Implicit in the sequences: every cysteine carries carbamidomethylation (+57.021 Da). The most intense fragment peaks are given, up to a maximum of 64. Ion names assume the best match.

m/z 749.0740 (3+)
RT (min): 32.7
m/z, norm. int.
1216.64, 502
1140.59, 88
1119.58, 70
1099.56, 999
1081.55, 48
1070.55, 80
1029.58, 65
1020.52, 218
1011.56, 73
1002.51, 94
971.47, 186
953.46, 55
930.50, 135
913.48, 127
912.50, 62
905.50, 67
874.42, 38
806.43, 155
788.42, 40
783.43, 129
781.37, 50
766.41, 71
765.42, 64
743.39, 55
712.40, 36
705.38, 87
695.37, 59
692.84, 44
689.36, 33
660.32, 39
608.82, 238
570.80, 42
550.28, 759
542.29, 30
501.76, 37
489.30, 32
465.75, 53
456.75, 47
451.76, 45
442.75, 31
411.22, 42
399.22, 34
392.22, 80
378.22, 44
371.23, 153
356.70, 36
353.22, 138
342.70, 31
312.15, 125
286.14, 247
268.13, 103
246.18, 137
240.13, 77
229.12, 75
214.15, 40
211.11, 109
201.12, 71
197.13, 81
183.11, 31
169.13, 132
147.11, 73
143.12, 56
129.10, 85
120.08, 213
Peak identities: 147.11 (y1+ +K) | 246.18 (y2+ +V) | 489.30 (y4+ +KD) | 705.38 (y6+ +SE) | 806.43 (y7+ +T) | 905.50 (y8+ +V) | 1020.52 (y9+ +D) | 1119.58 (y10+ +V) | 1216.64 (y11+ +P) | 608.82 (y11++) | 712.40 (b6+) | 356.70 (b6++) | 783.43 (b7+ +A) | 392.22 (b7++) | 930.50 (b8+ +F) | 465.75 (b8++) | 1029.58 (b9+ +V) | 129.10 (y1-H2O+) | 1002.51 (y9-H2O+) | 501.76 (y9-H2O++) | 353.22 (b3-NH3+) | 695.37 (b6-NH3+) | 765.42 (b7-H2O+) | 766.41 (b7-NH3+) | 912.50 (b8-H2O+) | 913.48 (b8-NH3+) | 456.75 (b8-H2O++) | 1011.56 (b9-H2O+) | 214.15 (a2+) | 743.39 (prec-NH3+++) | 169.13 (int(VP-CO)) | 183.11 (int(VT-H2O)) | 197.13 (int(VP)) | 201.12 (int(VT)) | 312.15 (int(PVD)) | 371.23 (int(LKE)) | 411.22 (int(VPVD)) | 120.08 (Imm-F)
Proposed peptides:
1. QLKENVAFVPVDVTSEKDVK | 99%
Modifications: none | Calculated monoisotopic mass: 2244.2002 Da | Mass error: +0.0 ppm | Cleavages seen: 12 of 19 | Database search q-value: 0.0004 | Stretches of unproven order: Q1-V6, S15-E16, K17-D18

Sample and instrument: Digestion protease: trypsin. The mass spectrometer was Orbitrap Fusion.